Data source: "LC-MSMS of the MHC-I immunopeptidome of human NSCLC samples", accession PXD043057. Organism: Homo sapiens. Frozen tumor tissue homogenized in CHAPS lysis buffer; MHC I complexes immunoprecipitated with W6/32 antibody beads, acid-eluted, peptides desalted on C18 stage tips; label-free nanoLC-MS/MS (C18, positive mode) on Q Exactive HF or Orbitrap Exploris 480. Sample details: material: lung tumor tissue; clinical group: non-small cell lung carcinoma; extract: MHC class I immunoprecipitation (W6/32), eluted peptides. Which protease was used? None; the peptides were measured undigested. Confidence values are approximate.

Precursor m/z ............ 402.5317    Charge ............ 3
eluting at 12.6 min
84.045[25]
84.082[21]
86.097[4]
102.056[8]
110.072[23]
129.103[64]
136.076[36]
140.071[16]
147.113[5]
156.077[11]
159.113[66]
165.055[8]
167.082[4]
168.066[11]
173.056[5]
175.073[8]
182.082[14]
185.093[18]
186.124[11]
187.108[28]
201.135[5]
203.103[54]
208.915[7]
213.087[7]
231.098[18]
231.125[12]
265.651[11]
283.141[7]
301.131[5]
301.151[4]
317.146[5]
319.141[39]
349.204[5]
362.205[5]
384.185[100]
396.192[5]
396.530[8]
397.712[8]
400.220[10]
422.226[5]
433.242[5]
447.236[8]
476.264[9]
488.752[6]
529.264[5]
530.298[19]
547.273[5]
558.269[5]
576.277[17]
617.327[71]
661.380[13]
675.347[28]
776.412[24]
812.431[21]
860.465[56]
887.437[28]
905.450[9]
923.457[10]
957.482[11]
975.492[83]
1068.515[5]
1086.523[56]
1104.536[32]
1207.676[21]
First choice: TEDGKVEKHY
Confidence in the match: very high, 99%
Modified residues: none; Molecular formula: C52H80N14O19; Calculated mass: 1204.5724 Da; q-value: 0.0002; Protein's organism: Homo sapiens; Observed mass: 1204.573 Da
Marked peaks: {"84.045": "imm E-H2O", "84.082": "imm K-NH3", "102.056": "imm E", "110.072": "imm H", "136.076": "imm Y", "173.056": "internal-DG", "182.082": "y1", "186.124": "internal-GK", "203.103": "a2", "213.087": "b2-H2O", "231.098": "b2", "301.131": "y2-H2O", "301.151": "internal-DGK", "319.141": "y2", "396.530": "parent-H2O³⁺", "400.220": "internal-DGKV", "422.226": "y7-NH3²⁺", "447.236": "y3", "558.269": "y4-H2O", "576.277": "y4", "675.347": "y5", "860.465": "y7", "957.482": "y8-H2O", "975.492": "y8", "1086.523": "y9-H2O", "1104.536": "y9"}
Likely interfering peptide: SVSPASAGK (2+), giving y1 147.113, b2 187.108, y4 362.205, y5 433.242, b6 529.264, y6 530.298, y7 617.327